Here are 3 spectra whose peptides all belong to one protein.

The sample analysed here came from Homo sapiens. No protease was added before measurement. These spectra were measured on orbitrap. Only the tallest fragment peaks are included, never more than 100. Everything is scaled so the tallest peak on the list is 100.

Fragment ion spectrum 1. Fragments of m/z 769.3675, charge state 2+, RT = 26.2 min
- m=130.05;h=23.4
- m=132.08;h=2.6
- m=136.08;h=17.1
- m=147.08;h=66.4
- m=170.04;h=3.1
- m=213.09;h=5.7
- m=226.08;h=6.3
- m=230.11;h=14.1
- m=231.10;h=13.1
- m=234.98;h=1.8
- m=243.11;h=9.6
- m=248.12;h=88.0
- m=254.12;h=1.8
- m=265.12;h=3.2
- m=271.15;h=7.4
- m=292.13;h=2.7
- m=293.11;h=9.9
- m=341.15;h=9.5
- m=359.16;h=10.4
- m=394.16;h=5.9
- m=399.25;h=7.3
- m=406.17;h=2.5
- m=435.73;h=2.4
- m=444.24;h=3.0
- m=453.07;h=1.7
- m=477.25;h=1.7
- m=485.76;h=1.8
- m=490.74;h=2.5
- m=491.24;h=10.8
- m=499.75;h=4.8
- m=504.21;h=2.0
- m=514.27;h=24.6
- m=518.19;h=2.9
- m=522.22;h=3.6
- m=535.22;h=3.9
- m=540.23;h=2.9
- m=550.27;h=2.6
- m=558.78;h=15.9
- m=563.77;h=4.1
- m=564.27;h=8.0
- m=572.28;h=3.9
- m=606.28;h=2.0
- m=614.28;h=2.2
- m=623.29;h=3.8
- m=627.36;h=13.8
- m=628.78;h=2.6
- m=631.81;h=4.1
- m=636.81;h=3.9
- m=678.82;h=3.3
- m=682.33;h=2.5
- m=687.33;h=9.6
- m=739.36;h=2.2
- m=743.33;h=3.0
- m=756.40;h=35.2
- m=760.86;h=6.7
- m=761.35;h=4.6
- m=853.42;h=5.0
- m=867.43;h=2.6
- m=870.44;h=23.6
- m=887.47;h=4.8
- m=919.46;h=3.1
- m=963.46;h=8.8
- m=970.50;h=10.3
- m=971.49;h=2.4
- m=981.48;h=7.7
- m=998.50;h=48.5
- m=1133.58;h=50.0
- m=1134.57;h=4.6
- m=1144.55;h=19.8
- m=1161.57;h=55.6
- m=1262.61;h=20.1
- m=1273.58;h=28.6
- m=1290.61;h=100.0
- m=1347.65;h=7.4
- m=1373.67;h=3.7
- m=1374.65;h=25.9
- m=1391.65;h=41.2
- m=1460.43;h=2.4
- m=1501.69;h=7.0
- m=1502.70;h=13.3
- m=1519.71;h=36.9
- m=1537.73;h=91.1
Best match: NRKDIENQYETQ
Confidence: confident, 99%
Peaks accounted for: y(1)-NH3 = 130.05; Y immonium = 136.08; y(1) = 147.08; y(2)-H2O = 230.11; y(2)-NH3 = 231.10; int(NQ) = 243.11; y(2) = 248.12; b(2)-NH3 = 254.12; int(YE-CO) = 265.12; b(2) = 271.15; int(QY) = 292.13; int(YE) = 293.11; y(3)-H2O = 359.16; int(YET) = 394.16; b(3) = 399.25; int(NQY) = 406.17; b(7)++ = 435.73; b(8)-H2O++ = 490.74; b(8)-NH3++ = 491.24; b(8)++ = 499.75; b(4) = 514.27; y(4)-H2O = 522.22; int(ENQY) = 535.22; y(4) = 540.23; b(9)-H2O++ = 572.28; b(5) = 627.36; b(10)-H2O++ = 636.81; b(11)-H2O++ = 687.33; b(6) = 756.40; precursor-NH3++ = 760.86; b(7)-NH3 = 853.42; b(7) = 870.44; a(8) = 970.50; b(8)-NH3 = 981.48; b(8) = 998.50; b(9)-NH3 = 1144.55; b(9) = 1161.57; a(10) = 1262.61; b(10)-NH3 = 1273.58; b(10) = 1290.61; b(11)-NH3 = 1374.65; b(11) = 1391.65; precursor = 1537.73

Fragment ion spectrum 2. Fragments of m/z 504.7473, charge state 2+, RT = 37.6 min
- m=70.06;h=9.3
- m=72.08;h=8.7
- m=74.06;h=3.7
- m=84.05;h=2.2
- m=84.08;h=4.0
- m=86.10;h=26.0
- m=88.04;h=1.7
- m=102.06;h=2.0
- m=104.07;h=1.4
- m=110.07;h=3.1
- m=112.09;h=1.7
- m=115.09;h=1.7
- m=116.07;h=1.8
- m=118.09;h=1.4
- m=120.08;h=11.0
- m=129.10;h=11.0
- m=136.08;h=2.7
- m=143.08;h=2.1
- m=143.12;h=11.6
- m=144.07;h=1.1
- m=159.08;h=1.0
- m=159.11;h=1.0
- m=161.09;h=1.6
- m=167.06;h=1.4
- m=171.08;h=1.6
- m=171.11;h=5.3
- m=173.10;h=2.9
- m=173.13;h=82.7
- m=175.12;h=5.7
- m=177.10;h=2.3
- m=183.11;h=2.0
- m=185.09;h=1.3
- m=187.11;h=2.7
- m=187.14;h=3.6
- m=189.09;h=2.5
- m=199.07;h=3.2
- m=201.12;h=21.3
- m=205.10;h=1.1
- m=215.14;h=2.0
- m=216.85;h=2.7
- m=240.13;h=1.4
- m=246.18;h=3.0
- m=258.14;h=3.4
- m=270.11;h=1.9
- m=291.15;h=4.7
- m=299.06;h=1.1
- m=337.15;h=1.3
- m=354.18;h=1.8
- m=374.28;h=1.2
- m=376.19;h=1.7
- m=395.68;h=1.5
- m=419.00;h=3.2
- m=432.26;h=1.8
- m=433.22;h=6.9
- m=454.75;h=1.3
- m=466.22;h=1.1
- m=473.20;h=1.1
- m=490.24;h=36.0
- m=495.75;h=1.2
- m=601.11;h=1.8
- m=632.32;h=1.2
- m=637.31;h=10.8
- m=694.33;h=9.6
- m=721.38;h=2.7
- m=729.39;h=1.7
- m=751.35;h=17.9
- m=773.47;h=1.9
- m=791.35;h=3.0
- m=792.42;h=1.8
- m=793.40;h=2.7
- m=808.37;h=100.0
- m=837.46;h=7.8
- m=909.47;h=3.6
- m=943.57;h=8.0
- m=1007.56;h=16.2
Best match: SLGGGFGGGSRG
Confidence: confident, 99%
Peaks accounted for: L/I immonium = 86.10; R-NH3 immonium = 112.09; F immonium = 120.08; int(LG-CO) = 143.12; int(LG) = 171.11; a(2) = 173.13; int(GF-CO) = 177.10; b(2)-H2O = 183.11; b(2) = 201.12; int(GF) = 205.10; b(3)-H2O = 240.13; b(3) = 258.14; b(5)-H2O = 354.18; y(4) = 376.19; y(10)-H2O++ = 395.68; y(5) = 433.22; y(6) = 490.24; precursor-H2O++ = 495.75; y(7) = 637.31; y(8) = 694.33; y(9) = 751.35; y(10) = 808.37

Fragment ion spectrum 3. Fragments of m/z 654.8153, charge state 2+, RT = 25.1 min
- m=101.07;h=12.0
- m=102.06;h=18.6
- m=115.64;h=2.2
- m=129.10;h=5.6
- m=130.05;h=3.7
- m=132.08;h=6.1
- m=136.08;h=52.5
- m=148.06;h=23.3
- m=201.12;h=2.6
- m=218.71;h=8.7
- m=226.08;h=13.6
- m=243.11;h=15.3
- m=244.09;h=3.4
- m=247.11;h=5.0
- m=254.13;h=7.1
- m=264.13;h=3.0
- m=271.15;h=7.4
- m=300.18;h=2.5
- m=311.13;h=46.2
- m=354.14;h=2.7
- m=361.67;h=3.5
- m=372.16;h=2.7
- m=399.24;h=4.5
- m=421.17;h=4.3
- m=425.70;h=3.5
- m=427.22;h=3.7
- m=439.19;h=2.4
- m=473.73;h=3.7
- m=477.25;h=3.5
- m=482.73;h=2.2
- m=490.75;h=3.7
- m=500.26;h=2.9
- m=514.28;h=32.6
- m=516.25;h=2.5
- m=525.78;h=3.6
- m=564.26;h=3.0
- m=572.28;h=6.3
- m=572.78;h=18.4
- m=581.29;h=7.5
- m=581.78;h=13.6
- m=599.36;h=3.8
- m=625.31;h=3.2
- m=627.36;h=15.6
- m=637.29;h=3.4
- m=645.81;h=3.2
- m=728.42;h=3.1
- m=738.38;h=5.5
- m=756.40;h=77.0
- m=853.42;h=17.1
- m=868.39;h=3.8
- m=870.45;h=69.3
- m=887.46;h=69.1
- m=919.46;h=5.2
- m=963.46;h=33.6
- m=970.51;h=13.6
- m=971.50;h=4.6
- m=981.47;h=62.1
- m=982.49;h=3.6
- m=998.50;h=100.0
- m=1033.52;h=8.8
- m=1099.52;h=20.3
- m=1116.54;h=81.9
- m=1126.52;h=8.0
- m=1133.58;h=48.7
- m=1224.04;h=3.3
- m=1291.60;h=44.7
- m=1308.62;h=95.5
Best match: NRKDIENQYE
Confidence: confident, 99%
Peaks accounted for: Q immonium = 101.07; E immonium = 102.06; y(1)-H2O = 130.05; Y immonium = 136.08; y(1) = 148.06; int(EN-H2O) = 226.08; int(NQ) = 243.11; int(EN) = 244.09; b(2)-NH3 = 254.13; b(2) = 271.15; y(2) = 311.13; b(3) = 399.24; y(3)-H2O = 421.17; b(7)-NH3++ = 427.22; y(3) = 439.19; b(8)-H2O++ = 490.75; b(4) = 514.28; b(9)-H2O++ = 572.28; b(9)-NH3++ = 572.78; b(9)++ = 581.29; a(5) = 599.36; b(5) = 627.36; precursor-H2O++ = 645.81; b(6) = 756.40; b(7)-NH3 = 853.42; b(7) = 870.45; a(8) = 970.51; b(8)-NH3 = 981.47; b(8) = 998.50; precursor = 1308.62

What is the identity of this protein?
Keratin, type I cytoskeletal 9 (KRT9, P35527).

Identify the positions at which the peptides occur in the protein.
SLGGGFGGGSRG (85-96), NRKDIENQYE (337-346), NRKDIENQYETQ (337-348).

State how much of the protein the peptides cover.
4% coverage, from 24 of 623 residues.